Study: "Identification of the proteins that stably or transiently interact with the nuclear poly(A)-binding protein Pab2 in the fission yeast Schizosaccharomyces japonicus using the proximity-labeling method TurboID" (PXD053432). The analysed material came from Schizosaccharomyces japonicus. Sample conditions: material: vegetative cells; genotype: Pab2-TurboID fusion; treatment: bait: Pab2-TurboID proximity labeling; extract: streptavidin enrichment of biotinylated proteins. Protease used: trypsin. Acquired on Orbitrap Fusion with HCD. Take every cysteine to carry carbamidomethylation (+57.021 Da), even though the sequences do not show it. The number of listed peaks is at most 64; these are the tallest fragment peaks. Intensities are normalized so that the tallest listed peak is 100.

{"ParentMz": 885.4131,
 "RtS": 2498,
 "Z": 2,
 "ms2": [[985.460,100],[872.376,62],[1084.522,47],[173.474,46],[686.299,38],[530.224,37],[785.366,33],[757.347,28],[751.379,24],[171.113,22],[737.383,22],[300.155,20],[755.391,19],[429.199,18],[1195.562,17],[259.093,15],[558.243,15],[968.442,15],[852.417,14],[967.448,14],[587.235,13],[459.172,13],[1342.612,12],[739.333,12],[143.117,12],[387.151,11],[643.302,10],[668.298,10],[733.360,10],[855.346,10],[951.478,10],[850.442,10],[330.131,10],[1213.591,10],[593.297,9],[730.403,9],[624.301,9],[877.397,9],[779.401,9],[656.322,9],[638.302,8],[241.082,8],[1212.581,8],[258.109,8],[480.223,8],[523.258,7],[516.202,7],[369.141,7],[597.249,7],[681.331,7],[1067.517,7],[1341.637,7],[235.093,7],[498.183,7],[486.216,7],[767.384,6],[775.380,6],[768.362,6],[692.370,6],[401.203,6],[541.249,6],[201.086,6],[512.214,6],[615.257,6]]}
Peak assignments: a(2) (143.117), b(2) (171.113), int(AE) (201.086), y(2) (235.093), int(EE-H2O) (241.082), int(EQ) (258.109), int(EE) (259.093), b(3) (300.155), int(AEE) (330.131), int(EEQ-H2O) (369.141), int(EEQ) (387.151), a(4) (401.203), b(4) (429.199), int(AEEE) (459.172), int(DNLH) (480.223), int(EEQV) (486.216), y(5)-H2O (512.214), y(5) (530.224), b(5) (558.243), y(6) (643.302), b(6)-H2O (668.298), b(6) (686.299), y(7)-H2O (739.333), y(7) (757.347), b(14)^2 (768.362), b(7) (785.366), y(8)-NH3 (855.346), y(8) (872.376), y(9)-H2O (967.448), y(9)-NH3 (968.442), y(9) (985.460), y(10) (1084.522), y(11)-NH3 (1195.562), y(11) (1212.581), y(11)+i (1213.591), y(12) (1341.637)
What it could be:
1. VAEEEQVLDNLHSATD - 0.99
Calculated monoisotopic mass: 1768.8115 Da
Share of listed intensity explained: 68%
From protein: Reticulon-like protein (rtn1, B6JZ25)
Protein positions: 17-32
Neutral mass: 1768.812 Da
Stretches of unproven order: V1-A2, H12-A14, T15-D16